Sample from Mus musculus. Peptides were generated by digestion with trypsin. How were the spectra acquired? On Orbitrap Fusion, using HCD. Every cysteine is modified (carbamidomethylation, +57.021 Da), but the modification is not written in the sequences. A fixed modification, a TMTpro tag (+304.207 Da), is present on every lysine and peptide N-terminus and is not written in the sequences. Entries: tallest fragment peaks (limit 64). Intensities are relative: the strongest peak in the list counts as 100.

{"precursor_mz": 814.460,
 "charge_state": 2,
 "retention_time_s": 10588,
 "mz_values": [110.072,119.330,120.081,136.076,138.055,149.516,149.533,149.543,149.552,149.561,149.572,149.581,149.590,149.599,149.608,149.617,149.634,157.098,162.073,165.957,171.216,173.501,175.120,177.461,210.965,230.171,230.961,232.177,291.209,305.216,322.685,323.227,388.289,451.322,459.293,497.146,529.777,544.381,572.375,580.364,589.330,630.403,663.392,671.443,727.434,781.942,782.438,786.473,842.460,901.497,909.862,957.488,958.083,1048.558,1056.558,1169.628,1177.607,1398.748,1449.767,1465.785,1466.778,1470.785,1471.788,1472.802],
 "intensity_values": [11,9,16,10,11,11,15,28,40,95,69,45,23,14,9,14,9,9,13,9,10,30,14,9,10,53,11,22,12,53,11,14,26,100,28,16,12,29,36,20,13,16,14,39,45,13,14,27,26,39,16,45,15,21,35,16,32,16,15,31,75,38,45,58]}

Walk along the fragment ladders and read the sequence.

In neutral form, the 2+ precursor at m/z 814.460 has a mass of 1626.905 Da.

y ions: C-terminus first, starting mass water plus a proton (19.018):
y1 451.322: +432.304 = K(+304.21)
y2 580.364: +129.042 = E
y3 727.434: +147.070 = F
y4 842.460: +115.026 = D
y5 957.488: +115.028 = D
y6 1056.558: +99.070 = V
Gap from the last y ion to MH+: 571.35 = residues left unassigned

Take a proton (1.007) as the start and read the b series from the N-terminus:
b2 459.293: +458.286 = a gap (could be G + P, after taking off the terminal +304.21, in either order)
b3 572.375: +113.082 = L/I
b4 671.443: +99.068 = V
b5 786.473: +115.030 = D
b6 901.497: +115.024 = D
b7 1048.558: +147.061 = F
b8 1177.607: +129.049 = E
Last b -> MH+ - H2O (whole peptide): 432.30 = K(+304.21)

These singly charged ions give only part of the sequence: <gap 458.286>LVDDFEK. L = Leu or Ile.

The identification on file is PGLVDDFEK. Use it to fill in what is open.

The gap of 458.286 is (tmtpro)-PG, calculated 458.281.
Calculated mass 1626.911 Da; observed 1626.905 Da.

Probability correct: 0.99
Fragment annotation:
451.322 y(1)
305.216 whole tag
957.488 y(5)
727.434 y(3)
671.443 b(4)
901.497 b(6)
572.375 b(3)
1056.558 y(6)
1177.607 b(8)
544.381 a(3)
459.293 b(2)
786.473 b(5)
842.460 y(4)
1048.558 b(7)
580.364 y(2)
120.081 F immonium